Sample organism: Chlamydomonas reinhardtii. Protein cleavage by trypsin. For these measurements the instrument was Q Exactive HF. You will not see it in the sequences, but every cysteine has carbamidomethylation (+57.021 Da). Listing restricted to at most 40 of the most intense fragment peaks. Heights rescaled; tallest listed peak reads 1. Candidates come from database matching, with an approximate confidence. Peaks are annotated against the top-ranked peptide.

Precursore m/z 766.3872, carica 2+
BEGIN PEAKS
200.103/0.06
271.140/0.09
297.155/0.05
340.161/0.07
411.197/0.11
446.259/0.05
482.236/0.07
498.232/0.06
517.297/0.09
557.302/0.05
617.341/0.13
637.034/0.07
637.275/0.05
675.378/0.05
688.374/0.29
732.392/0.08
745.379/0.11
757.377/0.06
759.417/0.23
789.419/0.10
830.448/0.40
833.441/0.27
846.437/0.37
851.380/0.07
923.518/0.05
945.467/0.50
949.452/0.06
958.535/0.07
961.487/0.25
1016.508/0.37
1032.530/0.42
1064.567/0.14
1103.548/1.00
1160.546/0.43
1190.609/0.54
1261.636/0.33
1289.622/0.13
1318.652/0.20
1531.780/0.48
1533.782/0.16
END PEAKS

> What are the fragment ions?
446.259 [y4], 517.297 [y5], 833.441 [y9], 961.487 [y10], 1032.530 [y11], 1103.548 [y12], 1190.609 [y13], 1261.636 [y14], 200.103 [b3], 271.140 [b4], 411.197 [b6-H2O], 482.236 [b7-H2O], 757.377 [prec-H2O++]

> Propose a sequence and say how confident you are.
AGAAASAAQSSAAAAVEK
Confidence in the match: very strong
Alternative assignments: nothing close

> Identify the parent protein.
SMP-LTD domain-containing protein (CHLRE_01g044600v5, A0A2K3E7M7), residues 238 to 255.

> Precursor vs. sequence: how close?
The error is -2.6 ppm, given a calculated m/z of 766.3892.

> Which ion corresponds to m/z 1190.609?
The signal at m/z 1190.609 corresponds to y13, namely the last 13 residues (SAAQSSAAAAVEK), charge 1+.